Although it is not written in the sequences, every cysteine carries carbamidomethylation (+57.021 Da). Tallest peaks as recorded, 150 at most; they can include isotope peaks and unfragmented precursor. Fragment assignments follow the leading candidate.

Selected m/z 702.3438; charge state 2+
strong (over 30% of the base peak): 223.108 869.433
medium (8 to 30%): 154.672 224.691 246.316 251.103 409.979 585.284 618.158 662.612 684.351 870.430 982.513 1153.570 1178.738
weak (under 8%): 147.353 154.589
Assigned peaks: 223.108 is a2, 251.103 is b2, 585.284 is y5, 684.351 is y6, 869.433 is y8, 870.430 is y8 M+1, 982.513 is y9, 1153.570 is y11
Match: SYGNLGQVSTYSK, probability 90%
Mods: none; Formula: C61H94N16O22; Error: +0.1 ppm; Share of listed intensity explained: 75%; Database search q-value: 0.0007; Neutral mass: 1402.673 Da

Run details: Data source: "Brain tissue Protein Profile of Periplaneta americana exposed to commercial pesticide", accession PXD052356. Organism of origin: Periplaneta americana. Sample conditions: material: brain tissue; treatment: commercial pesticide (Laxman Rekha). Protease: trypsin. Spectra were acquired by HCD fragmentation; the instrument was Q Exactive.